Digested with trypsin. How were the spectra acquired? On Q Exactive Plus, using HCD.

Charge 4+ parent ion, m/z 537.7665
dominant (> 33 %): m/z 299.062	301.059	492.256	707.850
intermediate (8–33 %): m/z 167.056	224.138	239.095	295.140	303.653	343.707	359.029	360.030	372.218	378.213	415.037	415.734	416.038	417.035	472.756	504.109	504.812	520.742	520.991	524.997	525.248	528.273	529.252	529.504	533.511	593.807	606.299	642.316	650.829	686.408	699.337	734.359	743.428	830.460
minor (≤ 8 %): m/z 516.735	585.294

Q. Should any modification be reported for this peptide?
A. Yes. Present: a heavy SILAC label on R1, a heavy SILAC label on K19 and a heavy SILAC label on R20.

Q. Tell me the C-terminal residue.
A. Arginine (R).

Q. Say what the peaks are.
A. 686.408 -> y6, 343.707 -> y6^2+, 743.428 -> y7, 372.218 -> y7^2+, 830.460 -> y8, 415.734 -> y8^2+, 472.756 -> y9^2+, 593.807 -> y11^2+, 650.829 -> y12^2+, 707.850 -> y13^2+, 224.138 -> b2, 378.213 -> b4, 492.256 -> b5, 606.299 -> b6, 303.653 -> b6^2+, 734.359 -> b7, 528.273 -> y10-NH3^2+, 585.294 -> y11-NH3^2+, 699.337 -> y13-NH3^2+, 295.140 -> b6-NH3^2+, 533.511 -> p-NH3^4+

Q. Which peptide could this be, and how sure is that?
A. R[+10.0083]GPGNNQNNNQNSGPGPNK[+8.0142]R[+10.0083]
Confidence in the match: 99%
Runners-up: n/a

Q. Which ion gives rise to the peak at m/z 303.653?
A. m/z 303.653 is labelled b6^2+, which refers to the first 6 residues (RGPGNN), charge 2+.

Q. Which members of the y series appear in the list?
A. y6, y7, y8, y9, y11, y12 and y13.